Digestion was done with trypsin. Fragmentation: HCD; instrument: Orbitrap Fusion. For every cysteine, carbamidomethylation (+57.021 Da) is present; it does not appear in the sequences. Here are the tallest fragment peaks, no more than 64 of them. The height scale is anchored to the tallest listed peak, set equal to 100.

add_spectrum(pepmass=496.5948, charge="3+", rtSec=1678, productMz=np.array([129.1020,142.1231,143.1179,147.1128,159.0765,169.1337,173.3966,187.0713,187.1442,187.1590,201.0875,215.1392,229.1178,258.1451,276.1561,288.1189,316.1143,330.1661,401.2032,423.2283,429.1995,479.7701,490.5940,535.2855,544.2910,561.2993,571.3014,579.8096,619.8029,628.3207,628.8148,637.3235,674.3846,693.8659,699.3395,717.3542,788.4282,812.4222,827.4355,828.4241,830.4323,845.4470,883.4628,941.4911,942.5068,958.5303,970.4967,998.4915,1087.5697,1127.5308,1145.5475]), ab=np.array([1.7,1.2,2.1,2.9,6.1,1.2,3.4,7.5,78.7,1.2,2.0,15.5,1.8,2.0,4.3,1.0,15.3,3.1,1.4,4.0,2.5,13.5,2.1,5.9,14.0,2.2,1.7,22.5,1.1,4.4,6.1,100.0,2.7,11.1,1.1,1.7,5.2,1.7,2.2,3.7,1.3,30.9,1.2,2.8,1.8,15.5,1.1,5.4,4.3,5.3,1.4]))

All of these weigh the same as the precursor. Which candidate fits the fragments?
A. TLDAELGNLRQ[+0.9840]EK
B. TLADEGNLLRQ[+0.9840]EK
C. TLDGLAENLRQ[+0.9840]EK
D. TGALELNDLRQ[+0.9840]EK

(A)

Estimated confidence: 99%
Identified fragments:
637.3235 y11 2+
187.1442 a2
845.4470 y7
579.8096 y10 2+
958.5303 y8
215.1392 b2
316.1143 internal DAE
544.2910 y9 2+
479.7701 y8 2+
693.8659 y12 2+
187.0713 internal DA
628.8148 y11-NH3 2+
159.0765 internal DA-CO
535.2855 y9-H2O 2+
788.4282 y6
628.3207 y11-H2O 2+
1087.5697 y9
276.1561 y2
423.2283 y7 2+
828.4241 y7-NH3
330.1661 b3
147.1128 y1
674.3846 y5
429.1995 internal LDAE
827.4355 y7-H2O
561.2993 y4
490.5940 precursor-H2O 3+
258.1451 y2-H2O
201.0875 internal AE
229.1178 internal LD
571.3014 y10-NH3 2+
129.1020 y1-H2O
401.2032 b4